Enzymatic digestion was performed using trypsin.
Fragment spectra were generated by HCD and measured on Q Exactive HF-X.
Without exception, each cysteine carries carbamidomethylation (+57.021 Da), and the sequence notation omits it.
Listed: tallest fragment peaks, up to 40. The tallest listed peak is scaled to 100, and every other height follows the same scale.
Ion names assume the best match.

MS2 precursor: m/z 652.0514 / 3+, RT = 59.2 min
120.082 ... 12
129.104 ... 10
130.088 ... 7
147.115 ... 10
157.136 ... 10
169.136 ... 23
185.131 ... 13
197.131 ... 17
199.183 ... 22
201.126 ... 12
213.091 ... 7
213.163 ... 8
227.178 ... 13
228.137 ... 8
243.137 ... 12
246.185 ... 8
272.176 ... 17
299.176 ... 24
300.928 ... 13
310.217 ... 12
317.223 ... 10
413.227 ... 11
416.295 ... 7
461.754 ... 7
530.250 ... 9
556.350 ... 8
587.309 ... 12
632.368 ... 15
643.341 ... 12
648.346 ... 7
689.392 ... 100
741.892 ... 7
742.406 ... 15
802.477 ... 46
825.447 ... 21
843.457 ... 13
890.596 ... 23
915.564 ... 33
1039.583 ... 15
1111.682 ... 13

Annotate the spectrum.
  129.104 y1-H2O
  130.088 y1-NH3
  147.115 y1
  157.136 a2
  169.136 int(PV-CO)
  185.131 b2
  197.131 int(PV)
  199.183 int(LI-CO)
  201.126 int(VT)
  213.163 int(LV)
  227.178 int(LI)
  243.137 int(EL)
  246.185 y2
  310.217 int(PVL)
  317.223 y3
  416.295 y4
  530.250 b5
  556.350 y11^2+
  632.368 y6
  643.341 b6
  689.392 y7
  742.406 b7
  802.477 y8
  825.447 b8-H2O
  843.457 b8
  915.564 y9
  1039.583 b10
  1111.682 y11

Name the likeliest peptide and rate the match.
LASEELVTPVLIGSEVAVK
Certainty: 99%

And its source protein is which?
Phosphate acetyltransferase (pta, A0AAW9JQK3, Carnobacterium maltaromaticum), residues 35 to 53.

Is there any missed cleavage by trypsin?
Zero missed sites.